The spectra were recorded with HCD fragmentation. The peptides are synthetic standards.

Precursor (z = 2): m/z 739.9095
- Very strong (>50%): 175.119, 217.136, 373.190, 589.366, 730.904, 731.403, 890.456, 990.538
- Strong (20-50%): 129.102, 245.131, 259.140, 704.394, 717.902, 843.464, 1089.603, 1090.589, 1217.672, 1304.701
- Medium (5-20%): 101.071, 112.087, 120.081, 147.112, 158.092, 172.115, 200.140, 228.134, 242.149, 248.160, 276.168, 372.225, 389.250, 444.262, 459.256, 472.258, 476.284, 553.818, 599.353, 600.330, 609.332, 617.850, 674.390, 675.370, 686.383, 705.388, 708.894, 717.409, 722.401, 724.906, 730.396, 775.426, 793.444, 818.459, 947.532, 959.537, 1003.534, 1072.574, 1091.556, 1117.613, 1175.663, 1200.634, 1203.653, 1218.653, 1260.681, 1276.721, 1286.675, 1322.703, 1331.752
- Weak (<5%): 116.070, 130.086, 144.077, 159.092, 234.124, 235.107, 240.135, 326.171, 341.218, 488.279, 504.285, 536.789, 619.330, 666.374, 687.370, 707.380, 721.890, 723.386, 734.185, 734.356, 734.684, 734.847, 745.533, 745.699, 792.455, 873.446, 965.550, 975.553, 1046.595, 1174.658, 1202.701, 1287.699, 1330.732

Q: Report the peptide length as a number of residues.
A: 12 amino acid residues.

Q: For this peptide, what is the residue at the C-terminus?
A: R (arginine).

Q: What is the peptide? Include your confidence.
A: MLQVFRDISLTR 0.99

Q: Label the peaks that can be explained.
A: 175.12 is y1, 276.17 is y2, 389.25 is y3, 476.28 is y4, 589.37 is y5, 704.39 is y6, 504.29 is y8^2, 553.82 is y9^2, 617.85 is y10^2, 674.39 is y11^2, 245.13 is b2, 373.19 is b3, 472.26 is b4, 619.33 is b5, 775.43 is b6, 890.46 is b7, 1003.53 is b8, 1203.65 is b10, 1304.70 is b11, 158.09 is y1-NH3, 259.14 is y2-NH3, 372.23 is y3-NH3, 459.26 is y4-NH3, 686.38 is y6-H2O, 687.37 is y6-NH3, 843.46 is y7-NH3, 990.54 is y8-NH3, 1089.60 is y9-NH3, 1217.67 is y10-NH3, 609.33 is y10-NH3^2, 536.79 is b9-H2O^2, 217.14 is a2, 444.26 is a4, 1175.66 is a10, 730.90 is p-H2O^2, 731.40 is p-NH3^2, 200.14 is int(QV-CO), 228.13 is int(QV), 242.15 is int(LQ), 341.22 is int(LQV), 101.07 is Q immonium, 112.09 is R-NH3 immonium, 120.08 is F immonium